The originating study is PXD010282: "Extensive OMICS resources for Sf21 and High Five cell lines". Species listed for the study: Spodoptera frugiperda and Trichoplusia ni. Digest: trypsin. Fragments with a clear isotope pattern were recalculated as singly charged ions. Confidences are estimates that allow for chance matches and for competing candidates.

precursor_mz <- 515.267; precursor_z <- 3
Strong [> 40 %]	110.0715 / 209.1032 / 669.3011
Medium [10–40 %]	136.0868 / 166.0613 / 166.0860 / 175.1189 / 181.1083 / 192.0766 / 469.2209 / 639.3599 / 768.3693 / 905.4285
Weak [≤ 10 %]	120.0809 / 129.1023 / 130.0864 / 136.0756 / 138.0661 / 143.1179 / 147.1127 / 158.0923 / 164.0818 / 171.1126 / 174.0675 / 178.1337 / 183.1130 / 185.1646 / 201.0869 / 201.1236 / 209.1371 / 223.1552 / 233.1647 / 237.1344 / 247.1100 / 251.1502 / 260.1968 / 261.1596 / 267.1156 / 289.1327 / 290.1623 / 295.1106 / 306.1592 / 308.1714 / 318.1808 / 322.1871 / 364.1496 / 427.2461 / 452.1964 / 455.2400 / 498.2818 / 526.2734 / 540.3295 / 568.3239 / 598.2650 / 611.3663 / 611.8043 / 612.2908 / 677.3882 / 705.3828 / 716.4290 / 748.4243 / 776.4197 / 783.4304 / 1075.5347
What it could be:
1) AHIFGLHVAEYMR (0.99)
PTMs: none
Chemical formula: C71H106N20O17S
Theoretical neutral mass: 1542.7766 Da
Explained intensity: 77%
Bonds covered: 11 of 12
Neutral mass: 1542.779 Da
Stretches of unproven order: A1-H2
Fragment ions:
y1 175.1189
y2 306.1592
y3 469.2209
y4 598.2650
y5 669.3011
y6 768.3693
y7 905.4285
y9 1075.5347
y10++ 611.8043
b2 209.1032
b3 322.1871
b5 526.2734
b6 639.3599
b7 776.4197
y1-NH3 158.0923
y2-NH3 289.1327
y3-NH3 452.1964
a2 181.1083
a5 498.2818
a6 611.3663
a7 748.4243
internal GL-CO 143.1179
internal GL 171.1126
internal AE 201.0869
internal HI-CO 223.1552
internal IF-CO 233.1647
internal HV 237.1344
internal HI 251.1502
internal IF 261.1596
internal YM-CO 267.1156
internal YM 295.1106
internal GLH 308.1714
internal IFG 318.1808
internal AEY 364.1496
internal HIFG 455.2400
imm H 110.0715
imm F 120.0809
imm Y 136.0756